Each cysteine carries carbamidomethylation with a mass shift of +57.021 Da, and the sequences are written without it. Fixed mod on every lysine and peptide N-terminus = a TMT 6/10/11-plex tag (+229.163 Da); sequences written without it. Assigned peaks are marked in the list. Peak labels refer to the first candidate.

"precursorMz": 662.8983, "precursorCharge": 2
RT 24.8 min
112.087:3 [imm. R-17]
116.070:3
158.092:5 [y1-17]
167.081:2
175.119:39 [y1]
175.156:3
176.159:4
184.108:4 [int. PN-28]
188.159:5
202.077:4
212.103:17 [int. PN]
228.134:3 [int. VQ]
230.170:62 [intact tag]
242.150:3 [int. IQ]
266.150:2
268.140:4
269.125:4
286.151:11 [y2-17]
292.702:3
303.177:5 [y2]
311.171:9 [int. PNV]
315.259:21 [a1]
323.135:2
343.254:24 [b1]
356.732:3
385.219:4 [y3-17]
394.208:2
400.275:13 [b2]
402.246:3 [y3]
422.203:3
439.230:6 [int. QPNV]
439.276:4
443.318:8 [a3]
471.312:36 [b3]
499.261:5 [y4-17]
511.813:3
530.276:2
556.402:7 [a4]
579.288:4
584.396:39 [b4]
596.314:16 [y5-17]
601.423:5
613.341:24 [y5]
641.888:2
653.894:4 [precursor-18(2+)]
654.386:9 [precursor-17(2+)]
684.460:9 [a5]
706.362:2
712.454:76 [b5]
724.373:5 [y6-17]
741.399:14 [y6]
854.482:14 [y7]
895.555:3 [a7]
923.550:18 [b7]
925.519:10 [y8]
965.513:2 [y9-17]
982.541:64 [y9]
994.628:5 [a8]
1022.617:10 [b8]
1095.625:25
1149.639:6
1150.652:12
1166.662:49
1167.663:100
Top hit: LGAIQPNVQR
ID confidence: 99%
Could also be: none found
Modified residues: only the fixed ones
Residues whose order the peaks leave open: P6-N7

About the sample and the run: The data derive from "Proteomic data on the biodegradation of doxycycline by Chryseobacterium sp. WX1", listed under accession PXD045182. Sample: Chryseobacterium sp. P567. Sample details: strain: WX1; material: cells; time: 24 h; medium: doxycycline degradation medium. Protease used: trypsin. Measured on Orbitrap Exploris 480 (HCD).